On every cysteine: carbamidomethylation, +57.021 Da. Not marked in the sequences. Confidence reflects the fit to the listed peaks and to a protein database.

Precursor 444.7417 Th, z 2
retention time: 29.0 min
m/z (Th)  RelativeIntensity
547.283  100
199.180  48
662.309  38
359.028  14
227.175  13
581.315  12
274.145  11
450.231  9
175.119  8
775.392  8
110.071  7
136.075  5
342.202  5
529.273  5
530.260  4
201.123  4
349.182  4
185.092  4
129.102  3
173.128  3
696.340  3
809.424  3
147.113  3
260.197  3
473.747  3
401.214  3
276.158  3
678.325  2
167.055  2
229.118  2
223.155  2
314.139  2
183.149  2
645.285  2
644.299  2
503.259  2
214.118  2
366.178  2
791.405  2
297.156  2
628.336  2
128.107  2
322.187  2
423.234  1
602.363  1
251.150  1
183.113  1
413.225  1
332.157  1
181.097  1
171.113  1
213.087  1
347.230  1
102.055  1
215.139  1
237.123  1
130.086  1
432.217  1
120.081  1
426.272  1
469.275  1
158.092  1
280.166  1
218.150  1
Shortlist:
  LLDPTSSR (confidence 99%)
Calculated mass: 887.4712 Da | Precursor error: -2.7 ppm | Share of listed intensity explained: 70% | Bond coverage: 6 of 7 | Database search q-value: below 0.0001 | Observed mass: 887.469 Da
Ions assigned:
- y1-NH3, 158.09
- y1, 175.12
- int DP-CO, 185.09
- a2, 199.18
- int DP, 213.09
- b2, 227.18
- int LD, 229.12
- y5(2+), 274.15
- y3-NH3, 332.16
- b3, 342.20
- y3, 349.18
- y4-H2O, 432.22
- y4, 450.23
- y5-H2O, 529.27
- y5-NH3, 530.26
- y5, 547.28
- y6-H2O, 644.30
- y6-NH3, 645.29
- y6, 662.31
- y7, 775.39
Likely also present: VTAIHIDPATHR, 3+, precursor 444.24. Ions: b2 201.12, y3 413.23, y5 581.32, y6 696.34, y7 809.42

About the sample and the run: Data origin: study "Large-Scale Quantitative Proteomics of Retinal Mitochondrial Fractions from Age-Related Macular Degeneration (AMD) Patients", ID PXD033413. The sample under study is from Homo sapiens. Experimental condition: material: retinal pigment epithelium, organelle-enriched fraction; clinical group: early AMD (Minnesota Grading System stage 2). Proteins were subjected to digestion with trypsin. Mass spectrometer: Orbitrap Fusion Lumos.